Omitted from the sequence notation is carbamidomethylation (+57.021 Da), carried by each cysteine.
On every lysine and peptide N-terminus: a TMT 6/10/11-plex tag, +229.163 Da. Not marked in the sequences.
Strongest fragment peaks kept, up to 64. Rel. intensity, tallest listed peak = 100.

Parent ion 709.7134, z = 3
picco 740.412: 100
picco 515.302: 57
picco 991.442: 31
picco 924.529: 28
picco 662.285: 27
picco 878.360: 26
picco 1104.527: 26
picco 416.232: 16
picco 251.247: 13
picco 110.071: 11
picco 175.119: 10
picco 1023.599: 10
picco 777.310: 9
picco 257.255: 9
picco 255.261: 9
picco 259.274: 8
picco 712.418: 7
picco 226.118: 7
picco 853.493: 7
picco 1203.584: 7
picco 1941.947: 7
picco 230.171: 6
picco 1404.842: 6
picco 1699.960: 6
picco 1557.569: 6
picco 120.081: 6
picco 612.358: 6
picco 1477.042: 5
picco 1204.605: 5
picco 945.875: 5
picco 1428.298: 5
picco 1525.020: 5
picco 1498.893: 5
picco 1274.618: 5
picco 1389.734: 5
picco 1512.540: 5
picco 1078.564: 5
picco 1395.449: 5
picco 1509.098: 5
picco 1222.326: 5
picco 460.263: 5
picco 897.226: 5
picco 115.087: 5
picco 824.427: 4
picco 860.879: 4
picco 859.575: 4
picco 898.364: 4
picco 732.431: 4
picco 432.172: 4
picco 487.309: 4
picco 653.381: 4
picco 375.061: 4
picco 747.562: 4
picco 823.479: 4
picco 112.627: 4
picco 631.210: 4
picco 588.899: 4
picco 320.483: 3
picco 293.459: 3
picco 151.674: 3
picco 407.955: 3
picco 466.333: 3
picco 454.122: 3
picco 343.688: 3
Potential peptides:
* ADVPQIAVIITDGNSNDR | confident
Mods: only the fixed ones; Bond coverage: 12 of 17; Precursor neutral mass: 2126.118 Da; Residues whose order the peaks leave open: A1-D2, G13-D17
Fragment ions:
  175.119 y1
  226.118 PQ internal
  230.171 cleaved tag
  416.232 b2
  487.309 a3
  515.302 b3
  612.358 b4
  662.285 y6
  712.418 a5
  740.412 b5
  777.310 y7
  853.493 b6
  878.360 y8
  924.529 b7
  991.442 y9
  1023.599 b8
  1104.527 y10
  1203.584 y11
  1274.618 y12

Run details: Source organism: Mytilus galloprovincialis. Experimental condition: run type: fraction series; material: gills; mixed conditions: control, solvent control (acetone) and TDCPP 10 µg/L at 7 and 28 days; extract: high pH reversed-phase peptide fraction; fraction: fraction 4. Digestion protease: trypsin. For these measurements the instrument was LTQ Orbitrap Elite.